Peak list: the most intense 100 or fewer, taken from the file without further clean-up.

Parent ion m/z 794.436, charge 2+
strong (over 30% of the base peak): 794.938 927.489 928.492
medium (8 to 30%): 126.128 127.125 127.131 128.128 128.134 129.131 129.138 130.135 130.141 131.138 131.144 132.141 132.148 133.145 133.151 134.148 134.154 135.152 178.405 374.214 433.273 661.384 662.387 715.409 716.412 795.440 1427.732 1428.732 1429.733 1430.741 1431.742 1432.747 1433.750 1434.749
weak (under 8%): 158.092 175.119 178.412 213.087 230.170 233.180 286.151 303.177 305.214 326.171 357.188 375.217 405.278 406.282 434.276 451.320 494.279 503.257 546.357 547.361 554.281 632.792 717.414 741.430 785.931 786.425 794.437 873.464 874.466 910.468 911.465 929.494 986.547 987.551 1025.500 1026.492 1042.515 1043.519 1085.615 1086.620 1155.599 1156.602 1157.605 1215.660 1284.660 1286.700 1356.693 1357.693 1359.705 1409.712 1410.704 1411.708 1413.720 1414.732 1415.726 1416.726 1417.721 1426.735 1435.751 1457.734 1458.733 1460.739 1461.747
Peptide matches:
1. [+304.2071]-QLDPDLVEAQR 99%
Modified residues: a TMTpro tag on the N-terminus
Formula: C62[13C]7H115N17[15N]2O23
Calculated monoisotopic mass: 1586.8589 Da
Matched intensity: 46%
Backbone bonds with an ion: 9 of 10
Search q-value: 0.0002
Protein: Deubiquitinating protein VCPIP1 (VCPIP1, Q96JH7)
Location: 1096-1106
Protein's organism: Homo sapiens
Neutral mass: 1586.857 Da
Residues the ladder does not order: P4-D5
Interpreted peaks: 927.489 -> y8, 661.384 -> b3, 715.409 -> y6, 662.387 -> b3 isotope, 131.144 -> tag reporter, 127.131 -> tag reporter, 128.134 -> tag reporter, 132.148 -> tag reporter, 129.131 -> tag reporter, 132.141 -> tag reporter, 133.151 -> tag reporter, 128.128 -> tag reporter, 131.138 -> tag reporter, 133.145 -> tag reporter, 130.141 -> tag reporter, 129.138 -> tag reporter, 433.273 -> b1, 127.125 -> tag reporter, 130.135 -> tag reporter, 126.128 -> tag reporter, 134.148 -> tag reporter, 134.154 -> tag reporter, 135.152 -> tag reporter, 374.214 -> y3, 873.464 -> b5, 175.119 -> y1, 874.466 -> b5 isotope, 546.357 -> b2, 305.214 -> tag ion, 405.278 -> a1, 434.276 -> b1 isotope, 986.547 -> b6, 1155.599 -> y10, 375.217 -> y3 isotope, 911.465 -> y8-NH3 isotope, 910.468 -> y8-NH3, 286.151 -> y2-NH3, 1042.515 -> y9, 503.257 -> y4, 326.171 -> internal LDP, 794.437 -> prec++, 357.188 -> y3-NH3, 547.361 -> b2 isotope, 1085.615 -> b7, 554.281 -> internal PDLVE, 158.092 -> y1-NH3, 406.282 -> a1 isotope, 303.177 -> y2

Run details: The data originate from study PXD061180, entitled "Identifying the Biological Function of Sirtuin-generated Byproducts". The sample analysed here came from Homo sapiens. Experimental condition: strain: HCT116; material: cell lysate; extract: soluble fraction after 48-58 °C heat gradient; multiplexed treatments: water control, O-acetyl-ADP-ribose, ADP-ribose, nicotinamide, NAD, AMP (1 mM each). For digestion, trypsin was used. Instrument and fragmentation method: Orbitrap Fusion Lumos, HCD.